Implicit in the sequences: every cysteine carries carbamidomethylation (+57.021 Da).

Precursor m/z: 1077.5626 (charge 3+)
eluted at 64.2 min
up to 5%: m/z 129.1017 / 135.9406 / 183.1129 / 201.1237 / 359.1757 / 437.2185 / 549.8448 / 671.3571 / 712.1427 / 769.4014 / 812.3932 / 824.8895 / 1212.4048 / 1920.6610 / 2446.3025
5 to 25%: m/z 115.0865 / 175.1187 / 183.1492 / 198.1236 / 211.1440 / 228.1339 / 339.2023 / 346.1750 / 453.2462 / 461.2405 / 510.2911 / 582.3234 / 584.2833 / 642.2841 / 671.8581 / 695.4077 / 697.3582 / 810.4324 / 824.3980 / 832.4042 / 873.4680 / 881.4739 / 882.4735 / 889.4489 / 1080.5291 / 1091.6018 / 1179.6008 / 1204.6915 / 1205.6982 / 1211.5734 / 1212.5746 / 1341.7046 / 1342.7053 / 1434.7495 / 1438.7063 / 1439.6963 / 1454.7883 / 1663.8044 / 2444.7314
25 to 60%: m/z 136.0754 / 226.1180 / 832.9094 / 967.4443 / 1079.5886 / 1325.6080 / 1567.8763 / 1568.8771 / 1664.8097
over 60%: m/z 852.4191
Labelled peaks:
175.1187  y1+
642.2841  y6+
852.4191  y8+
967.4443  y9+
1080.5291  y10+
1211.5734  y11+
1325.6080  y12+
1438.7063  y13+
1663.8044  y15+
832.4042  y15++
1179.6008  y21++
201.1237  b2+
461.2405  b4+
873.4680  b8+
1341.7046  b12+
671.3571  b12++
1454.7883  b13+
1567.8763  b14+
183.1129  b2-H2O+
346.1750  b3-H2O+
183.1492  int. PI-CO
198.1236  int. PQ-CO
211.1440  int. PI
226.1180  int. PQ
228.1339  int. LN
339.2023  int. IPQ
359.1757  int. LNM
453.2462  int. PQLN
510.2911  int. PIIAD
582.3234  int. PNKEI
584.2833  int. PQLNM
695.4077  int. PNKEII
136.0754  Y immonium
832.9094  y15++ M+1
1212.5746  y11+ M+1
1342.7053  b12+ M+1
1568.8771  b14+ M+1
1664.8097  y15+ M+1
ID: VTYPIIADPNKEIIPQLNMIDPIEN(-nh3)GPSR
P(correct): 70%
Observed mass: 3229.666 Da

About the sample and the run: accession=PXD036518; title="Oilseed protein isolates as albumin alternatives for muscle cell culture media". Enzymatic digestion was performed using trypsin. Spectra were recorded on Orbitrap Exploris 480 using HCD fragmentation.